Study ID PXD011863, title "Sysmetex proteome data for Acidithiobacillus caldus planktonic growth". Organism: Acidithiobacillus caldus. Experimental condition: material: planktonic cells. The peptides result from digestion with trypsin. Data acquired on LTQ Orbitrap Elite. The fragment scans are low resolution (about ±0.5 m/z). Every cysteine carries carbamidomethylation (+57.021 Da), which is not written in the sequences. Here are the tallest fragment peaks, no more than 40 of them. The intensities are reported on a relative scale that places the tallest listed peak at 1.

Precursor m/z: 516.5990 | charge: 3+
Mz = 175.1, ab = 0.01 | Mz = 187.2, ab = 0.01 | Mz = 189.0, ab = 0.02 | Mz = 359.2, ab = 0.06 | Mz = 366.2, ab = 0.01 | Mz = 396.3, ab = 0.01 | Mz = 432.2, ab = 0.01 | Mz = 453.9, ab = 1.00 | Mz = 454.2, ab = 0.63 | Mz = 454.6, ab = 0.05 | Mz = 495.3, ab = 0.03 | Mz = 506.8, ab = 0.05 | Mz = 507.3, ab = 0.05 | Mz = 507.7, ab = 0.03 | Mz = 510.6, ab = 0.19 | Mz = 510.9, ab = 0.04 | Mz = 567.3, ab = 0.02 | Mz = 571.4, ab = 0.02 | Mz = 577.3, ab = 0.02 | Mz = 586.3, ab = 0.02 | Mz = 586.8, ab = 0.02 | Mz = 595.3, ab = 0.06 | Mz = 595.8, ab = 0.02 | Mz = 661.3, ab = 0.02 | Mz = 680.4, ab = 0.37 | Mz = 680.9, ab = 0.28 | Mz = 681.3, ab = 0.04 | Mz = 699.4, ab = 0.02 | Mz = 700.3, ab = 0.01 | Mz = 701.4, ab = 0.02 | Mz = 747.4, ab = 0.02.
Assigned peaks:
359.2,y(3) +PSR
680.4,y(12)(2+)
453.9,y(12)(3+)
189.0,b(2) +ST
595.3,b(11)(2+)
510.6,p-H2O(3+)
Proposed peptide: STPEGARDYLVPSR (90%)
Mods: none; Chemical formula: C66H106N20O23; Calculated mass: 1546.7740 Da; Mass error: +0.8 ppm; Share of listed intensity explained: 54%; Protein match: Aspartate--tRNA(Asp/Asn) ligase (aspS, A0A1E7YMU7); Position in protein: 169-182; Stretches of unproven order: S1-T2, P3-V11, P12-R14